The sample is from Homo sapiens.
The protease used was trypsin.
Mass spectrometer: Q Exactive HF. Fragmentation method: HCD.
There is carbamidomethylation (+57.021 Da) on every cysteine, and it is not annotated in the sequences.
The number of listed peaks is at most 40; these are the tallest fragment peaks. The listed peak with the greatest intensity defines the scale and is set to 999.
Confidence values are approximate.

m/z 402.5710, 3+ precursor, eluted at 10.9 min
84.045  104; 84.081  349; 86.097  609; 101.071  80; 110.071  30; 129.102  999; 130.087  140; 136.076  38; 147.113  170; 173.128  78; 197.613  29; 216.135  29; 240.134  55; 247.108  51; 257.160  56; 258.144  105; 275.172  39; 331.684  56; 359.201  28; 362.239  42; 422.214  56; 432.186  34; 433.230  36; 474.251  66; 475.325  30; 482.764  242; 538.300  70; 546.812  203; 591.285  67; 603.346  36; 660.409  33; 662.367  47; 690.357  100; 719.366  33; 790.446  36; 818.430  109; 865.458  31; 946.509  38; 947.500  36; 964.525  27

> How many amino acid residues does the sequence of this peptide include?
Residues: 10.

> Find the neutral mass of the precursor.
M = (m/z − 1.00728) × 3 = 1204.691 Da.

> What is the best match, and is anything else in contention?
IKVGRDYVQK
Estimated confidence: 99%

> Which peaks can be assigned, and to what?
| m/z | ion |
|---|---|
| 129.102 | y1-H2O |
| 86.097 | Imm-L/I |
| 84.081 | Imm-K-NH3 |
| 482.764 | y8^2+ |
| 546.812 | y9^2+ |
| 147.113 | y1 |
| 130.087 | y1-NH3 |
| 258.144 | y2-NH3 |
| 84.045 | Imm-Q-NH3 |
| 101.071 | Imm-Q |
| 538.300 | y9-NH3^2+ |
| 474.251 | y8-NH3^2+ |
| 257.160 | y2-H2O |
| 275.172 | y2 |
| 136.076 | Imm-Y |
| 946.509 | y8-H2O |
| 433.230 | y7^2+ |
| 947.500 | y8-NH3 |
| 865.458 | y7 |
| 964.525 | y8 |

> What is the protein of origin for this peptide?
Myosin-10 (MYH10, P35580), residues 401 to 410 (not unique: other genes encoding it, 2).

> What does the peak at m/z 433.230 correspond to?
m/z 433.230, ion y7^2+, the last 7 residues (GRDYVQK), charge 2+.